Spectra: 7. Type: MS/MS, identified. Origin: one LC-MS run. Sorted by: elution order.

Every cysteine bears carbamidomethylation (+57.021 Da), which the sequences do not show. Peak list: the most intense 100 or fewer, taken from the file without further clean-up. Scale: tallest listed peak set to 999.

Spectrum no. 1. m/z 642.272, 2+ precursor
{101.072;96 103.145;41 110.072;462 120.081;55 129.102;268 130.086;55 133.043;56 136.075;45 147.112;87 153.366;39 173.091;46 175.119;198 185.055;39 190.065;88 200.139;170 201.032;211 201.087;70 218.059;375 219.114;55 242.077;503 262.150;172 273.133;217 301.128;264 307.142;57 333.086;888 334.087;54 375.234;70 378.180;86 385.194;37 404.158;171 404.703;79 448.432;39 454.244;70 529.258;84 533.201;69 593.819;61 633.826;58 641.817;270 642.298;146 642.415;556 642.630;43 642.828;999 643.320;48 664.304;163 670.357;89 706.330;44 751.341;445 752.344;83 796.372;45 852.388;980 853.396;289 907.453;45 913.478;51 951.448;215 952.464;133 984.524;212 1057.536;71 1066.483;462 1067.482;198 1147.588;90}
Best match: GCDVTSCEISR (very high)
Interpreted peaks: 852.388 is y7, 333.086 is b3, 1066.483 is y9, 751.341 is y6, 218.059 is b2, 853.396 is y7 isotope, 951.448 is y8, 1067.482 is y9 isotope, 175.119 is y1, 262.150 is y2, 664.304 is y5, 190.065 is a2, 752.344 is y6 isotope, 375.234 is y3, 533.201 is b5, 133.043 is immonium C(cam), 334.087 is b3 isotope

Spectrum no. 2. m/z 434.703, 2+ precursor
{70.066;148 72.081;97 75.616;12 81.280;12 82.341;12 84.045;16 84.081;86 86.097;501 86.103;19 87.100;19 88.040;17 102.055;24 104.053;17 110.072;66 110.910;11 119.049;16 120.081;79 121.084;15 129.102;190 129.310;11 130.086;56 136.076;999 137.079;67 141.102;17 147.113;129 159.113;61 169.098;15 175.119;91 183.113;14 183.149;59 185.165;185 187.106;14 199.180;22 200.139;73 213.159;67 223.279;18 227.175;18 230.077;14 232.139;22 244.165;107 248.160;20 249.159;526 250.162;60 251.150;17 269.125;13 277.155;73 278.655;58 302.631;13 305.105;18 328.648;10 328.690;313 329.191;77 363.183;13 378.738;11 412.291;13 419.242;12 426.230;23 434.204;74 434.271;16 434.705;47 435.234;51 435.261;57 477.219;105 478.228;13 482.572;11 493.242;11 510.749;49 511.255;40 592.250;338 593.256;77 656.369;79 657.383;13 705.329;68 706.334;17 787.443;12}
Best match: YLDNMGR (very high)
Interpreted peaks: 136.076 is immonium Y, 249.159 is a2, 86.097 is immonium L/I, 592.250 is y5, 477.219 is y4, 175.119 is y1, 593.256 is y5 isotope, 277.155 is b2, 705.329 is y6, 137.079 is immonium Y isotope, 250.162 is a2 isotope, 434.705 is precursor 2+, 232.139 is y2, 87.100 is immonium L/I isotope, 104.053 is immonium M, 88.040 is immonium D, 706.334 is y6 isotope, 230.077 is internal DN, 363.183 is y3

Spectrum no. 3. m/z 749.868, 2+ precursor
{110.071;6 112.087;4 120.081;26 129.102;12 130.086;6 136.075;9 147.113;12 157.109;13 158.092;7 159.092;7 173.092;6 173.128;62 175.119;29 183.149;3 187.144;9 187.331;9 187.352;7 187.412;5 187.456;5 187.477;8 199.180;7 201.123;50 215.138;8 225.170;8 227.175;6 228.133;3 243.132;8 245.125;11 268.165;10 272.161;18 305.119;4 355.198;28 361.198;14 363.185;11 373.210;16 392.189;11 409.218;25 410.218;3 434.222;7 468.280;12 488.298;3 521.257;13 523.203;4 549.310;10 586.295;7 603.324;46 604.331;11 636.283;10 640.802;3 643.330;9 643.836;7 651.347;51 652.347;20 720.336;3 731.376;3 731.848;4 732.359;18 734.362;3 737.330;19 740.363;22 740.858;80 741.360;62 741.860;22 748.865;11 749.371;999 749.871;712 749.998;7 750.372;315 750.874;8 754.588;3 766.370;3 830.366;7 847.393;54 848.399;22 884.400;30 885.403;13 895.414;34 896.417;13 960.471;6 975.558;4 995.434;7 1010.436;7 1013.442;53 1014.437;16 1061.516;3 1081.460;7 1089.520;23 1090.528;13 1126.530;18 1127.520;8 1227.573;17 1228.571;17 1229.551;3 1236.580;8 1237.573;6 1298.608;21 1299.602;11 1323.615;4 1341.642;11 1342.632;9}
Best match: SIATIEFTDSASEK (very high)
Interpreted peaks: 749.871 is precursor 2+, 750.372 is precursor 2+ isotope, 740.858 is precursor-H2O 2+, 173.128 is a2, 741.360 is precursor-H2O 2+ isotope, 1013.442 is y9, 201.123 is b2, 884.400 is y8, 355.198 is b4-H2O, 120.081 is immonium F, 741.860 is precursor-H2O 2+ 2nd isotope, 1298.608 is y12, 737.330 is y7, 1126.530 is y10, 272.161 is b3, 1227.573 is y11, 1228.571 is y11 isotope, 373.210 is b4, 1014.437 is y9 isotope, 521.257 is y5, 885.403 is y8 isotope, 129.102 is y1-H2O, 468.280 is b5-H2O, 147.113 is y1, 363.185 is y3, 1299.602 is y12 isotope, 636.283 is y6, 187.144 is internal TI-CO, 243.132 is internal IE, 750.874 is precursor 2+ 2nd isotope, 215.138 is internal TI, 434.222 is y4, 995.434 is y9-H2O, 960.471 is b9-H2O, 130.086 is y1-NH3, 173.092 is internal AT, 640.802 is y12-H2O 2+

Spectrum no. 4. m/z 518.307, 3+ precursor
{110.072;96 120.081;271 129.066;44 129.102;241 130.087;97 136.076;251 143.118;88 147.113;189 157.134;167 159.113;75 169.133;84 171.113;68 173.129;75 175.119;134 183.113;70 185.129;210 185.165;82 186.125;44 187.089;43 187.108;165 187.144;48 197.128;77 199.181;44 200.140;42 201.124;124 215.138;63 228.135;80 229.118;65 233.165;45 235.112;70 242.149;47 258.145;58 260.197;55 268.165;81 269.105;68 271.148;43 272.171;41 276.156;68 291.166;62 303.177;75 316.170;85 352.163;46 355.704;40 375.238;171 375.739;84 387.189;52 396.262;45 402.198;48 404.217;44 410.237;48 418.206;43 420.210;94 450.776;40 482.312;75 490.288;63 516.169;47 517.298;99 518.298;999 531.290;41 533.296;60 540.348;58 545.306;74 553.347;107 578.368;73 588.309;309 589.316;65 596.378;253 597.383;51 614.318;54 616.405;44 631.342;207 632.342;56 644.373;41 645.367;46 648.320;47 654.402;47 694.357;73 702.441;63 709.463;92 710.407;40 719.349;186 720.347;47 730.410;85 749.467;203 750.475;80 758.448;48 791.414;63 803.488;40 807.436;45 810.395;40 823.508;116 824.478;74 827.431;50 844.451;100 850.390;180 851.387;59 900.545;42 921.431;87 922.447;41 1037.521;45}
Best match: KPGILSINVNLQEK (very high)
Interpreted peaks: 596.378 is b6, 129.102 is y1-H2O, 631.342 is y5, 147.113 is y1, 823.508 is b8, 844.451 is y7, 130.087 is y1-NH3, 709.463 is b7, 730.410 is y6, 268.165 is internal PGI, 578.368 is b6-H2O, 276.156 is y2, 258.145 is y2-H2O, 632.342 is y5 isotope, 614.318 is y5-NH3, 387.189 is y3-NH3, 597.383 is b6 isotope, 827.431 is y7-NH3, 396.262 is b4, 404.217 is y3

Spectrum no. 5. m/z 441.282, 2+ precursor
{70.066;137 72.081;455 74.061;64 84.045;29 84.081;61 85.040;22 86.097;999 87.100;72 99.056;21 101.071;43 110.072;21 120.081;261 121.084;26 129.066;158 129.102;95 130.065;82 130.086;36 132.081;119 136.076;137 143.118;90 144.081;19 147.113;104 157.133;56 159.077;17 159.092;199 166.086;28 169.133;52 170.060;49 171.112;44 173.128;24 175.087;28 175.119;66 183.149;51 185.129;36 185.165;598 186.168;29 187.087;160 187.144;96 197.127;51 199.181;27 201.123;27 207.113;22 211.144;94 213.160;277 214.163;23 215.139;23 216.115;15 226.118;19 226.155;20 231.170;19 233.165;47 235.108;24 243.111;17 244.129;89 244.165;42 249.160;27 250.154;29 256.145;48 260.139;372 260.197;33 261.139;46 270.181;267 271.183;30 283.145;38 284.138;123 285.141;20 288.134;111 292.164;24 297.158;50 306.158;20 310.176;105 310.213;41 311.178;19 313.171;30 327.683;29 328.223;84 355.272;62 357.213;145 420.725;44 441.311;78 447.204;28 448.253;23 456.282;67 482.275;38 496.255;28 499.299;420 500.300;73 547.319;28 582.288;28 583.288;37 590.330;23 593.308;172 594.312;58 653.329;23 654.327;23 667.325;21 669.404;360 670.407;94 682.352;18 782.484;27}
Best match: VLGIPNLR (high)
Interpreted peaks: 86.097 is immonium L/I, 185.165 is a2, 72.081 is immonium V, 499.299 is y4, 669.404 is y6, 213.160 is b2, 270.181 is b3, 70.066 is immonium P, 211.144 is internal IP, 670.407 is y6 isotope, 143.118 is internal LG-CO, 500.300 is y4 isotope, 87.100 is immonium L/I isotope, 175.119 is y1, 183.149 is internal IP-CO, 171.112 is internal LG, 482.275 is y4-NH3, 271.183 is b3 isotope, 186.168 is a2 isotope, 250.154 is y4 2+, 782.484 is y7, 214.163 is b2 isotope

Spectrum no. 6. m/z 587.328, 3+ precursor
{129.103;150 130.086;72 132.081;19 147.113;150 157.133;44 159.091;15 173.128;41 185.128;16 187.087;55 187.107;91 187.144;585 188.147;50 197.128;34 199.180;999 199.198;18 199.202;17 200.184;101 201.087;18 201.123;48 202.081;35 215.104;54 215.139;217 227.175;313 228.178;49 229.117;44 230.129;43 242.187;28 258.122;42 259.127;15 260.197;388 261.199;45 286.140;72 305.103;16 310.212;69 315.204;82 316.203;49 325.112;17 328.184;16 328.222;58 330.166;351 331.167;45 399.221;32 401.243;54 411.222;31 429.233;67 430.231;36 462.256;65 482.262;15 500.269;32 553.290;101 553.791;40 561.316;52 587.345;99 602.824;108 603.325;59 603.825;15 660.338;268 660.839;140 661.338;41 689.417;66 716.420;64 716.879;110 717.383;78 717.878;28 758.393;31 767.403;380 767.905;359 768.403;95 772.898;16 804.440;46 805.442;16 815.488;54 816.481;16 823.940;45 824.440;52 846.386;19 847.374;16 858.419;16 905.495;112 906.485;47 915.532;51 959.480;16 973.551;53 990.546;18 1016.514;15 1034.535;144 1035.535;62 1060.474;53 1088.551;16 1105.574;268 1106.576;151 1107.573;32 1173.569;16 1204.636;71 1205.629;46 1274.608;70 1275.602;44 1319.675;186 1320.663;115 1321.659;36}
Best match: IITIDVAETDKVSDLK (very high)
Interpreted peaks: 199.180 is a2, 187.144 is internal IT-CO, 260.197 is y2, 767.403 is y14 2+, 767.905 is y14 2+ isotope, 330.166 is internal TID, 227.175 is b2, 660.338 is y12 2+, 1105.574 is y10, 215.139 is internal IT, 1319.675 is y12, 1106.576 is y10 isotope, 147.113 is y1, 129.103 is y1-H2O, 1034.535 is y9, 660.839 is y12 2+ isotope, 905.495 is y8, 716.879 is y13 2+, 602.824 is y11 2+, 553.290 is y10 2+, 200.184 is a2 isotope, 768.403 is y14 2+ 2nd isotope, 187.107 is internal VS, 315.204 is internal KVS, 717.383 is y13 2+ isotope, 286.140 is internal DVA, 130.086 is y1-NH3, 1204.636 is y11, 310.212 is b3-H2O, 429.233 is internal TIDV, 689.417 is y6, 462.256 is y4, 1035.535 is y9 isotope, 603.325 is y11 2+ isotope, 328.222 is b3, 215.104 is internal DV, 824.440 is y15 2+ isotope, 188.147 is internal IT-CO isotope, 228.178 is b2 isotope, 201.123 is internal ID-CO, 1205.629 is y11 isotope, 804.440 is y7, 331.167 is internal TID isotope, 261.199 is y2 isotope, 823.940 is y15 2+, 229.117 is internal ID, 661.338 is y12 2+ 2nd isotope, 553.791 is y10 2+ isotope, 430.231 is internal DKVS, 197.128 is internal IT-H2O, 399.221 is internal IDVA, 1107.573 is y10 2nd isotope, 758.393 is y14-H2O 2+, 717.878 is y13 2+ 2nd isotope, 242.187 is y2-H2O, 201.087 is internal AE, 328.184 is internal IDV, 805.442 is y7 isotope, 1088.551 is y10-NH3, 603.825 is y11 2+ 2nd isotope, 1016.514 is y9-H2O

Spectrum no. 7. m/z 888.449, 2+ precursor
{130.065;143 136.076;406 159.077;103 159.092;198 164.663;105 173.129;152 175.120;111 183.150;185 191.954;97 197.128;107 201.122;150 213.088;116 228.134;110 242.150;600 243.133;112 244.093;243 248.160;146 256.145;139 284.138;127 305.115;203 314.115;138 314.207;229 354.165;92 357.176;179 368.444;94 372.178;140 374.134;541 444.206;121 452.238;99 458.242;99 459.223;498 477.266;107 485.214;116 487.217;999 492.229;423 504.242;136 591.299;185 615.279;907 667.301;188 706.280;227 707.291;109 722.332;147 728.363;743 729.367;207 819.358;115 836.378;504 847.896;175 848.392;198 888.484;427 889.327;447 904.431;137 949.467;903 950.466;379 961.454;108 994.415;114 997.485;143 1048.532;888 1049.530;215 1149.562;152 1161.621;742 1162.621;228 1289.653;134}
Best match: [-17.0265]-QDFLQLVINMVEDTK (very high)
Interpreted peaks: 487.217 is b4, 615.279 is b5, 949.467 is y8, 1048.532 is y9, 728.363 is b6, 1161.621 is y10, 242.150 is internal LQ, 374.134 is b3, 836.378 is y7, 459.223 is a4, 492.229 is y4, 950.466 is y8 isotope, 1162.621 is y10 isotope, 1049.530 is y9 isotope, 729.367 is b6 isotope, 591.299 is y5, 722.332 is y6, 248.160 is y2, 504.242 is internal DFLQ, 1289.653 is y11, 819.358 is y7-NH3, 228.134 is internal IN, 458.242 is internal VINM

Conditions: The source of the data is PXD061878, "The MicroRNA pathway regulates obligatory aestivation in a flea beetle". The sample originates from Psylliodes chrysocephalus. Digestion enzyme: trypsin. Instrument and fragmentation method: Q Exactive, HCD.